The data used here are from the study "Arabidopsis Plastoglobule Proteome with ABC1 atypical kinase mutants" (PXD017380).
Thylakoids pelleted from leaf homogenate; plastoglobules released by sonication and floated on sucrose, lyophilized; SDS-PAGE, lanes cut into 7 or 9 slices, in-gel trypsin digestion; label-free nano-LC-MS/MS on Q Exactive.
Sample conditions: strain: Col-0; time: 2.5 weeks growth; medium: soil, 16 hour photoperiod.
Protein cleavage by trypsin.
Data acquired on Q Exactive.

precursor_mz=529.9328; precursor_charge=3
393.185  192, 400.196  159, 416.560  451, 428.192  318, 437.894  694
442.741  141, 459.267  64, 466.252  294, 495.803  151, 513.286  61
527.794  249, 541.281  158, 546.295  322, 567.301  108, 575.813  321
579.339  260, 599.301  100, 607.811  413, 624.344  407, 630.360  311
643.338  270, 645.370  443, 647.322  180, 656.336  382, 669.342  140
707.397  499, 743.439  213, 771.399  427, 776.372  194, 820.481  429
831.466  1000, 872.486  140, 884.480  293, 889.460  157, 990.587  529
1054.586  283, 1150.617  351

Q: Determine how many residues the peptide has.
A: The peptide is 13 residues long.

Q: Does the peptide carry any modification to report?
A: Yes, record carbamidomethylation on C4 and oxidation on M12.

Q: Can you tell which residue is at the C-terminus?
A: Arginine [R].

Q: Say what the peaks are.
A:
  393.185 y3
  643.338 y5
  771.399 y6
  884.480 y7
  442.741 y7^2
  1054.586 y9
  527.794 y9^2
  607.811 y10^2
  656.336 y11^2
  437.894 y11^3
  466.252 y4-64
  579.339 y5-64
  707.397 y6-64
  820.481 y7-64
  990.587 y9-64
  1150.617 y10-64
  575.813 y10-64^2
  599.301 y10-17^2
  541.281 int(PC(cam)GLI)
  669.342 int(PC(cam)GLIQ)

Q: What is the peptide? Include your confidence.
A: FEPC(cam)GLIQLHAM(ox)R (confident)